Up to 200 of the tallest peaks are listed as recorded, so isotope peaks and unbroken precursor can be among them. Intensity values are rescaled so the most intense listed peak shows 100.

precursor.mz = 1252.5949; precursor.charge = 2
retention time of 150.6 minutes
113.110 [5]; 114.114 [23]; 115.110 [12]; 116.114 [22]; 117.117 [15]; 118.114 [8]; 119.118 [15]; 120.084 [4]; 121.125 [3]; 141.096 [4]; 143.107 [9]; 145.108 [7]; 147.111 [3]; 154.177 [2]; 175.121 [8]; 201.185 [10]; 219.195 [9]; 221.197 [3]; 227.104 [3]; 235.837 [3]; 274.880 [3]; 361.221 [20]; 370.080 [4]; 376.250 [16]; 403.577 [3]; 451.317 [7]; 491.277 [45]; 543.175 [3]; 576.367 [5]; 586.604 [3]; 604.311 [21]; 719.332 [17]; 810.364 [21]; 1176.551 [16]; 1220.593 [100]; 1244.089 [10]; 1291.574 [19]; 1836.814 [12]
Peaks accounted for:
reporter ion	113.110
reporter ion	114.114
reporter ion	115.110
reporter ion	116.114
reporter ion	117.117
reporter ion	118.114
reporter ion	119.118
y1	175.121
y3	361.221
b1	376.250
b2	491.277
a3	576.367
y5	604.311
y6	719.332
y10	1176.551
p-CH4SO²⁺	1220.593
p-NH3²⁺	1244.089
y11	1291.574
Assignment: (+304.21)-ADIM(+15.99)SIFDDLTQDDQDSVR (90%)
Modified residues: an iTRAQ 8-plex tag on the N-terminus and oxidation on M4 | Formula: C97[13C]7H166N27[15N]O41S | Calculated monoisotopic mass: 2503.1691 Da | Intensity explained: 76% | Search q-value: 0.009 | Residues whose order the peaks leave open: I3-D8, L10-D13, Q15-D16, S17-V18

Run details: Species in the dataset: Lupinus albus and Lupinus mutabilis. Conditions of this sample: material: embryonic axes; time: 96 h in vitro culture; medium: Heller medium. Protein digestion was performed with trypsin. Tandem mass spectra were obtained on Q Exactive.